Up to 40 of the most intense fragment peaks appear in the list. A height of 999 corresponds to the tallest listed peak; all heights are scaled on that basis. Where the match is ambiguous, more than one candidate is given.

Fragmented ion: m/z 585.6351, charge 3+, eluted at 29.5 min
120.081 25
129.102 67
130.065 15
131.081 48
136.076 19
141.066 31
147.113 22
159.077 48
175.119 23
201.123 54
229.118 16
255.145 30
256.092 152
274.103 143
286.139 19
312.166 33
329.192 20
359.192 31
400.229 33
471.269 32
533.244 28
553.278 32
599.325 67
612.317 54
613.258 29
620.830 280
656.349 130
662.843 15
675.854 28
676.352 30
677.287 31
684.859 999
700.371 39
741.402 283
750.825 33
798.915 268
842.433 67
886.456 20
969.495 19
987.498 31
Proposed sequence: ASDLGAPRTWTGAAAGPR 99%
PTMs: none | Monoisotopic mass: 1753.8860 Da | Error: -1.4 ppm | Backbone bonds with an ion: 14 of 17 | Measured neutral mass: 1753.883 Da | Order not fixed by the main ion series: P7-R8, G12-A13, G16-P17
Peak labels: 684.859 is y14++, 741.402 is y15++, 620.830 is y12++, 798.915 is y16++, 256.092 is b3-H2O, 274.103 is b3, 656.349 is y13++, 599.325 is y7, 842.433 is y17++, 201.123 is int. DL-CO, 612.317 is y12-NH3++, 131.081 is a2, 159.077 is b2, 700.371 is y8, 312.166 is y3-NH3, 400.229 is y4, 471.269 is y5, 141.066 is b2-H2O, 987.498 is y10, 255.145 is y2-NH3, 676.352 is y14-NH3++, 675.854 is y14-H2O++, 175.119 is y1, 886.456 is y9, 329.192 is y3, 286.139 is int. DLG, 969.495 is y10-H2O, 229.118 is int. DL

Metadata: The sample: run type: standard. Peptide fragmentation: HCD. Sample: chemically synthesised peptides.